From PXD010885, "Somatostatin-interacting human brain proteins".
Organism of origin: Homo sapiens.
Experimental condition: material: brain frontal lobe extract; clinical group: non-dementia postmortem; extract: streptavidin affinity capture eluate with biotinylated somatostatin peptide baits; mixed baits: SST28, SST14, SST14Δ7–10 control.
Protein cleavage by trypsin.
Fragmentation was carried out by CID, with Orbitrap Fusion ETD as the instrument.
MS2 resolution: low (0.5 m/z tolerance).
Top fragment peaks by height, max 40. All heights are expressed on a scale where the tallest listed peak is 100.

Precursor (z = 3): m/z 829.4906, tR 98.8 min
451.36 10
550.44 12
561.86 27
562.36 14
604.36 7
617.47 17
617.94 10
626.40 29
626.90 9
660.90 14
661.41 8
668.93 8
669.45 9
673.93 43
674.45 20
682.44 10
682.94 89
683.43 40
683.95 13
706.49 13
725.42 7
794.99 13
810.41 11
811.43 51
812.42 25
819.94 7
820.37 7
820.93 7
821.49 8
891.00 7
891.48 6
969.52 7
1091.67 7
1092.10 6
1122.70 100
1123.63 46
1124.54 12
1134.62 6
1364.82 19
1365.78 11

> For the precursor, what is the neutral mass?
With 1.00728 as the proton mass, (m/z − 1.00728) × 3 = 2485.450 Da.

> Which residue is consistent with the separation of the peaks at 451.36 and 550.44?
They sit 99.08 apart, and that matches valine (V) (residue mass 99.07).

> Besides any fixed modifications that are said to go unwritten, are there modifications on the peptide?
Yes. To report: an iTRAQ 8-plex tag on the N-terminus, an iTRAQ 8-plex tag on K1 and an iTRAQ 8-plex tag on K15.

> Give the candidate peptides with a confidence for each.
(+304.21)-K(+304.21)AEVNTIPGFDGVVK(+304.21)
Estimated confidence: 99%

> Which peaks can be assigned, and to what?
m/z 1122.70: y(8)
m/z 682.94: b(7)++
m/z 1123.63: y(8) isotope
m/z 673.93: b(7)-H2O++
m/z 626.40: b(6)++
m/z 561.86: y(8)++
m/z 1364.82: b(7)
m/z 706.49: y(4)
m/z 550.44: y(2)
m/z 1365.78: b(7) isotope
m/z 451.36: y(1)
m/z 821.49: y(5)
m/z 668.93: y(10)++
m/z 969.52: b(13)++
m/z 891.00: b(11)++